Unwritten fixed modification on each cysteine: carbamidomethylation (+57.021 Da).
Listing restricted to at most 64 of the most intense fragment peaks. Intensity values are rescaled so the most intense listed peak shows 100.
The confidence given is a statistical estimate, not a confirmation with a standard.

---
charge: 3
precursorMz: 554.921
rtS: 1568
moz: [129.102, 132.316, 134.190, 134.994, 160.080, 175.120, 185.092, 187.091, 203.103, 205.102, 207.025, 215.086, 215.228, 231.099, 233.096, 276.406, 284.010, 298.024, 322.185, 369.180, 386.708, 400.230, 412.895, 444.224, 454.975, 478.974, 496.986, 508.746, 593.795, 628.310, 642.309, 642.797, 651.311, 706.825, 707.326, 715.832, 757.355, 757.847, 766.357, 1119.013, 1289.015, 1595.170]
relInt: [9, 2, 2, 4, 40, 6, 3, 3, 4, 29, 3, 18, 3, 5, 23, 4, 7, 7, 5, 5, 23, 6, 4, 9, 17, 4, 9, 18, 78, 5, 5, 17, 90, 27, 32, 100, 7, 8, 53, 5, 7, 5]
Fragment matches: 175.120: y1 +R, 400.230: y3 +PQ, 322.185: y5(2+) +SR, 386.708: y6(2+) +E, 444.224: y7(2+) +D, 508.746: y8(2+) +E, 593.795: y10(2+) +GL, 651.311: y11(2+) +N(deam), 715.832: y12(2+) +E, 766.357: y13(2+) +T, 233.096: b2 +MT, 642.309: y11-H2O(2+), 642.797: y11-NH3(2+), 706.825: y12-H2O(2+), 757.355: y13-H2O(2+), 757.847: y13-NH3(2+), 215.086: b2-H2O, 205.102: a2, 203.103: int(TE-CO), 231.099: int(TE), 707.326: y12-H2O(2+) M+1
ID: MTEN(deam)GLEDESRPQR
Estimated confidence: 0.99
Elemental formula: C65H107N21O28S; Bond coverage: 10 of 13; Protein: RNA-binding protein FXR2 (FXR2, P51116); Residues: 571-584; Species: Homo sapiens

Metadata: Organism: Homo sapiens. Fragmentation | HCD.